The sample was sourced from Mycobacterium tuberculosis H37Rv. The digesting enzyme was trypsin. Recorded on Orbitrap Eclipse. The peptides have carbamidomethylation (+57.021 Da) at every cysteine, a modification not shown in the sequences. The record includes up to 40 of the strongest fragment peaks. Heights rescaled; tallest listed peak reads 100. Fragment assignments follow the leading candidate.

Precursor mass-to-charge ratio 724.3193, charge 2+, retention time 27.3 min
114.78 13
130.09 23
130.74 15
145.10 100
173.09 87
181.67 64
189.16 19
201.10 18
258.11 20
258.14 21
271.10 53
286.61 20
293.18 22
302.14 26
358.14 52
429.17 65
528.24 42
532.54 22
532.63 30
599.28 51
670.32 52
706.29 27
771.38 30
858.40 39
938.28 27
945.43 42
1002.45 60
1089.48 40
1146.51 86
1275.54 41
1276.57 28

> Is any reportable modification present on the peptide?
No, none.

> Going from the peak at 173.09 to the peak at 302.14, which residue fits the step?
The gap equals 129.05 and corresponds to glutamate (E), which has a residue mass of 129.04.

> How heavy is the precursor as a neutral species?
1446.624 Da, where the mass equals 2 times (m/z − 1.00728).

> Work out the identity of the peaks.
{"y2": 271.10, "y3": 358.14, "y4": 429.17, "y5": 528.24, "y6": 599.28, "y7": 670.32, "y8": 771.38, "y9": 858.40, "y10": 945.43, "y11": 1002.45, "y12": 1089.48, "y13": 1146.51, "y14": 1275.54, "b2": 173.09, "b3": 302.14, "a2": 145.10, "int(VAS)": 258.14}

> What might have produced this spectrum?
* TAEGSGSSTAAVASHD | almost certain, 99%